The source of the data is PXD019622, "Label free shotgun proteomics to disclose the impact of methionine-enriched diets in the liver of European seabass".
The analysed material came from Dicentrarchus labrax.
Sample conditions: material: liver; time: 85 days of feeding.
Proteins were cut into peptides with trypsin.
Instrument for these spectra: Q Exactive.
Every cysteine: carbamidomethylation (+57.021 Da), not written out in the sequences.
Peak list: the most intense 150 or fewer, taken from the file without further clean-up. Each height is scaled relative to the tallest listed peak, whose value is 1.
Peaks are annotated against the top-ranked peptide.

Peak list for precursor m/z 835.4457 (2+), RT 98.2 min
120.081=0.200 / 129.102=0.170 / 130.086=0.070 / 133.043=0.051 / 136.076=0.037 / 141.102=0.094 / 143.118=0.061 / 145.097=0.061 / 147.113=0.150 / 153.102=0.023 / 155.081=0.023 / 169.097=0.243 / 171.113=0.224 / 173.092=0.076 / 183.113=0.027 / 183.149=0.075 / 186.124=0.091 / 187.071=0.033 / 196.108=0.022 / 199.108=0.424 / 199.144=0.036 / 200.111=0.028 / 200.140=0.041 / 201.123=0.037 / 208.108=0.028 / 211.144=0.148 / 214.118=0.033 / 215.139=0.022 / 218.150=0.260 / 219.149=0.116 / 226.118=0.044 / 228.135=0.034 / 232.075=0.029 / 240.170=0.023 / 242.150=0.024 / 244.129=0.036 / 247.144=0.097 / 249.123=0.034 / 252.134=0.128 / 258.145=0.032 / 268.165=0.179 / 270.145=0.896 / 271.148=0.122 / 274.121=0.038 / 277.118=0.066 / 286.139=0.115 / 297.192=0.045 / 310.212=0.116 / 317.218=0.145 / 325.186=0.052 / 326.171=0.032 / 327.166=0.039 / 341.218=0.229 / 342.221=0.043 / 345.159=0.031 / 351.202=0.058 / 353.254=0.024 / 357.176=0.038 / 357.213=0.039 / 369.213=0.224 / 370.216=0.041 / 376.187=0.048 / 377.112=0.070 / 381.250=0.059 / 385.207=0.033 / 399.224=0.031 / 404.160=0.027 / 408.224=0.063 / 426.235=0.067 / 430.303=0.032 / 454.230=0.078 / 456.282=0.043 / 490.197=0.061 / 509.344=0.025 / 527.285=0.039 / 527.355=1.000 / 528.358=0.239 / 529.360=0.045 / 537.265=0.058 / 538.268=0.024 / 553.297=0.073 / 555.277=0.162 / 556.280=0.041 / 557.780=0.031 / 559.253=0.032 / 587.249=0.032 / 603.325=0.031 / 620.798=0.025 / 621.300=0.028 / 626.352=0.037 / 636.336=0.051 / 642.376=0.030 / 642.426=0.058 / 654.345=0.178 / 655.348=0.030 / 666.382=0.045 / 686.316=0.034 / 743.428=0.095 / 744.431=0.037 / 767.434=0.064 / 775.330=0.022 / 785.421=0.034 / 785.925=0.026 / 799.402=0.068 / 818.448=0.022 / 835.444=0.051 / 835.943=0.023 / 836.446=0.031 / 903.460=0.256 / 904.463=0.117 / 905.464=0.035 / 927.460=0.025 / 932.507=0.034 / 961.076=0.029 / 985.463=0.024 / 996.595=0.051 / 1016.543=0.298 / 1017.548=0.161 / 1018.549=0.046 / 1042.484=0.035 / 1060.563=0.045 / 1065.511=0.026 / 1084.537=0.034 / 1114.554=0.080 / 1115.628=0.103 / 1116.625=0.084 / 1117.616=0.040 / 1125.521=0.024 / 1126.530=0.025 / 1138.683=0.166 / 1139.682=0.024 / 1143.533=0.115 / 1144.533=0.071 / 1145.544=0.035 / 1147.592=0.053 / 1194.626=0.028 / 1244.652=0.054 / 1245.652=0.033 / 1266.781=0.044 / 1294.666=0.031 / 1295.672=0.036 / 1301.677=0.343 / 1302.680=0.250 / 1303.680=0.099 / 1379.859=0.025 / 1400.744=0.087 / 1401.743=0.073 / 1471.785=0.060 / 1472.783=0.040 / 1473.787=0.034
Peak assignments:
ion	m/z
y1	147.113
y2	218.150
y3	317.218
y4	430.303
y5	527.355
y6	642.376
y7	743.428
y8	903.460
y9	1016.543
y11	1244.652
y12	1301.677
y13	1400.744
y14	1471.785
b2	199.108
b3	270.145
b4	369.213
b5	426.235
b6	555.277
b7	654.345
b8	767.434
b9	927.460
b11	1143.533
y1-H2O	129.102
y1-NH3	130.086
y2-H2O	200.140
y2-NH3	201.123
b3-H2O	252.134
b4-H2O	351.202
b5-H2O	408.224
b6-H2O	537.265
b7-H2O	636.336
b11-H2O	1125.521
a2	171.113
a3	242.150
a4	341.218
a6	527.285
a7	626.352
parent 2+	835.444
int. PA-CO	141.102
int. PA	169.097
int. PL-CO	183.149
int. GE	187.071
int. PL	211.144
int. AVG	228.135
int. PAV	268.165
int. LC	274.121
int. VGE	286.139
int. PLV	310.212
int. PAVG	325.186
int. DPL	326.171
int. AVGE	357.176
int. CTD	377.112
int. PLVA	381.250
int. VGEV	385.207
int. GEVL	399.224
int. PAVGE	454.230
int. LCTD	490.197
int. PAVGEV	553.297
imm(C(cam))	133.043
b2 isotope	200.111
b3 isotope	271.148
a4 isotope	342.221
b4 isotope	370.216
y5 isotope	528.358
y5 2nd isotope	529.360
b6-H2O isotope	538.268
b6 isotope	556.280
b7 isotope	655.348
y7 isotope	744.431
parent 2+ isotope	835.943
parent 2+ 2nd isotope	836.446
y8 isotope	904.463
y8 2nd isotope	905.464
y9 isotope	1017.548
y9 2nd isotope	1018.549
b11-H2O isotope	1126.530
b11 isotope	1144.533
b11 2nd isotope	1145.544
y11 isotope	1245.652
y12 isotope	1302.680
y12 2nd isotope	1303.680
y13 isotope	1401.743
y14 isotope	1472.783
y14 2nd isotope	1473.787
Ranking:
  TPAVGEVLCTDPLVAK (99%)
Modified residues: only the fixed ones
Formula: C73H124N18O24S
Precursor error: +0.7 ppm
Matched intensity: 76%
Bonds covered: 14 of 15
Observed mass: 1668.877 Da
Order taken from the database: T1-P2